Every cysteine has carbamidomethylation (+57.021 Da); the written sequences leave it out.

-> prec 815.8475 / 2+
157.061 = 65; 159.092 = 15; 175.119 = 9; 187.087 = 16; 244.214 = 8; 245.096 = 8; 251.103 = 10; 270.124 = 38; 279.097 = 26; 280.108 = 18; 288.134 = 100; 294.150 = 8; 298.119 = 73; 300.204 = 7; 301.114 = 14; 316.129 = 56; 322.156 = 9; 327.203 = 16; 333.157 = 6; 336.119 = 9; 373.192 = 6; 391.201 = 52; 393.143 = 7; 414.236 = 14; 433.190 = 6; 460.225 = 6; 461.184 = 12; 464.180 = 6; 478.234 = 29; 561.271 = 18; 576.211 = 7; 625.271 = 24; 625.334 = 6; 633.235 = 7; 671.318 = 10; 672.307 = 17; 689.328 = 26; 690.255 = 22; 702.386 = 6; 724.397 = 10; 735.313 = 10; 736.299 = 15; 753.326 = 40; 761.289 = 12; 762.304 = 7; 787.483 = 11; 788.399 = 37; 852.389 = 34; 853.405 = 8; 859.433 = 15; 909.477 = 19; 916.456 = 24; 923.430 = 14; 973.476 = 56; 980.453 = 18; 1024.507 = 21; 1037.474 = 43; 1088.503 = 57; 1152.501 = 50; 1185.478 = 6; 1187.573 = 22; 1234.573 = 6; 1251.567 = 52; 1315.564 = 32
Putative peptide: EWYDGGAVQM(+15.99)SPM(+15.99)K [99%]
Modified residues: oxidation on M10 and oxidation on M13 | Precursor error: +0.1 ppm | Share of listed intensity explained: 76% | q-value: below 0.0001 | Source protein: Eukaryotic translation initiation factor eIF-5 (EHI_129770, C4M5Q8) | Taxon: Entamoeba histolytica | Residues whose order the peaks leave open: E1-W2, M13-K14
Fragment annotation: a2 at 288.134, b2-H2O at 298.119, y11-CH4SO at 1088.503, y10-CH4SO at 973.476, b2 at 316.129, y3 at 391.201, y12-CH4SO at 1251.567, y11 at 1152.501, y10 at 1037.474, y6 at 753.326, y7-CH4SO at 788.399, y7 at 852.389, y12 at 1315.564, y4 at 478.234, internal YD at 279.097, y6-CH4SO at 689.328, y9-CH4SO at 916.456, y5 at 625.271, b6-H2O at 690.255, y5-CH4SO at 561.271, y9 at 980.453, y3-CH4SO at 327.203, W immonium at 159.092, y6-NH3 at 736.299, y8-CH4SO at 859.433, y8 at 923.430, y4-CH4SO at 414.236, internal DGGA at 301.114, b3-H2O at 461.184, b7-H2O at 761.289, internal YD-CO at 251.103, y6-H2O at 735.313, internal YDG at 336.119, y2 at 294.150, internal PM(+15.99) at 245.096, b5-H2O at 633.235, internal YDGG at 393.143, b4-H2O at 576.211, y4-H2O at 460.225, y3-H2O at 373.192

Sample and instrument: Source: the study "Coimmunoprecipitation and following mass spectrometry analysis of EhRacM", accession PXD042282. The sample was prepared from Entamoeba histolytica HM-1:IMSS. Experimental condition: strain: HM-1:IMSS; material: trophozoites; genotype: HA-EhRacM overexpression; treatment: DSP crosslinking; medium: BIS medium; extract: anti-HA co-immunoprecipitation eluate. Digested with trypsin. The spectra were recorded on Orbitrap Fusion Lumos.